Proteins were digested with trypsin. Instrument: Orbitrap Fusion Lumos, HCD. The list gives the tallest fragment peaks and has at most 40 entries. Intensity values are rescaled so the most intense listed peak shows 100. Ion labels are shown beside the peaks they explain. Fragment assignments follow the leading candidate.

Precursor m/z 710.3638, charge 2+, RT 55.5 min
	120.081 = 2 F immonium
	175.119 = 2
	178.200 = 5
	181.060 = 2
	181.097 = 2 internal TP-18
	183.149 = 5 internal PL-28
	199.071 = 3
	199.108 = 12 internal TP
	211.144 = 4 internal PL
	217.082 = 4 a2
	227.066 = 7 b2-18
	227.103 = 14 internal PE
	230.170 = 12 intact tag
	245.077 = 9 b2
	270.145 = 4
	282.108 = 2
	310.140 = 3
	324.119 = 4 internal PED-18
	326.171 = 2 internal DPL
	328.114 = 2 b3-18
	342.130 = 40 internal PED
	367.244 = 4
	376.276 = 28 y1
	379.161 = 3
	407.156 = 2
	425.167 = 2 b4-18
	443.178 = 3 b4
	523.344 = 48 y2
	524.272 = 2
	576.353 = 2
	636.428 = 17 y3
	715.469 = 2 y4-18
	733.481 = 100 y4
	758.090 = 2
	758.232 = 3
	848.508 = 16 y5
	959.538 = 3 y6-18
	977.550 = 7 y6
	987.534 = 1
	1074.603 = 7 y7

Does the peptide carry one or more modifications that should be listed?
Yes, modified as follows: a TMT 6/10/11-plex tag on K10.

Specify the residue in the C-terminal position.
Residue: lysine (K).

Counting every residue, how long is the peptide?
Its length is 10 residues.

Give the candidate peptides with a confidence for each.
EDTPEDPLFK[+229.1629]
ID confidence: 0.99

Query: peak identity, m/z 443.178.
Peak m/z 443.178 -> b4: the first 4 residues (EDTP), charge 1+.

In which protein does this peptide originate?
Dehydrogenase/reductase SDR family member 1 (Dhrs1, Q99L04), residues 208 to 217.

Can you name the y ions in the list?
y1, y2, y3, y4, y5, y6 and y7.